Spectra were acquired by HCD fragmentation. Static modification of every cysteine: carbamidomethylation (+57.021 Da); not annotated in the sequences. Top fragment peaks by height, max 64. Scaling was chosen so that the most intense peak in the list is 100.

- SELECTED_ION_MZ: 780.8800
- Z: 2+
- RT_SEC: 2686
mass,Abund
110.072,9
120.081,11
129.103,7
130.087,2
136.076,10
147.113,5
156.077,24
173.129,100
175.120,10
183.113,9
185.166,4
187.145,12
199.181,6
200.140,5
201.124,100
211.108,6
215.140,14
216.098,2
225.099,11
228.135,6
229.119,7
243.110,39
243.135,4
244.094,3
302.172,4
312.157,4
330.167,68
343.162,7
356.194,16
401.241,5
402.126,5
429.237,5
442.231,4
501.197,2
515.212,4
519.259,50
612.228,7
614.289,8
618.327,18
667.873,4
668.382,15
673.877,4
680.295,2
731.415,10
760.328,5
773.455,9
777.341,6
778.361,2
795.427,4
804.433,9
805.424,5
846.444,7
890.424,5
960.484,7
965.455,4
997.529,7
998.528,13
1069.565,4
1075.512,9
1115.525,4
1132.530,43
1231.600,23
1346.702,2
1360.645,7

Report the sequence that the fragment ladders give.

A neutral mass of 1559.745 Da follows from the precursor at m/z 780.8800 with charge 2+.

y ladder, read from the C-terminal end, beginning with water plus a proton (19.018):
y1 156.077: +137.059 = H
y2 243.110: +87.033 = S
y3 356.194: +113.084 = L/I
y4 519.259: +163.065 = Y
y5 618.327: +99.068 = V
y6 731.415: +113.088 = L/I
y7 846.444: +115.029 = D
y8 960.484: +114.040 = N
y9 1075.512: +115.028 = D
y10 1132.530: +57.018 = G
y11 1231.600: +99.070 = V
y12 1360.645: +129.045 = E
Subtracting the last y ion from MH+: 200.11 = a gap, perhaps L/I + S, or T + V

Start at 1.007 (a proton) and follow the b series from the N-terminus:
b2 201.124: +200.117 = a gap, perhaps L/I + S, or T + V
b3 330.167: +129.043 = E
b4 429.237: +99.070 = V

Result: (200.117 Da)EVGDNDLVYLSH, incomplete where a mass is shown. Mass does not tell L from I, so L stands for either.

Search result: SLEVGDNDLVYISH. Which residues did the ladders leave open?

SL accounts for the 200.117 gap (calc. 200.116).
The whole peptide comes to 1559.747 Da, against 1559.745 measured.

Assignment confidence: 0.99
Peak assignments: 110.072 [Imm-H]; 136.076 [Imm-Y]; 156.077 [y1]; 173.129 [a2]; 183.113 [b2-H2O]; 201.124 [b2]; 211.108 [int EV-H2O]; 215.140 [int LE-CO]; 225.099 [y2-H2O]; 229.119 [int EV]; 243.110 [y2]; 243.135 [int LE]; 302.172 [a3]; 312.157 [b3-H2O]; 330.167 [b3]; 343.162 [int NDL]; 356.194 [y3]; 401.241 [a4]; 402.126 [int GDND]; 429.237 [b4]; 442.231 [int NDLV]; 519.259 [y4]; 618.327 [y5]; 731.415 [y6]; 846.444 [y7]; 960.484 [y8]; 1075.512 [y9]; 1132.530 [y10]; 1231.600 [y11]; 1360.645 [y12]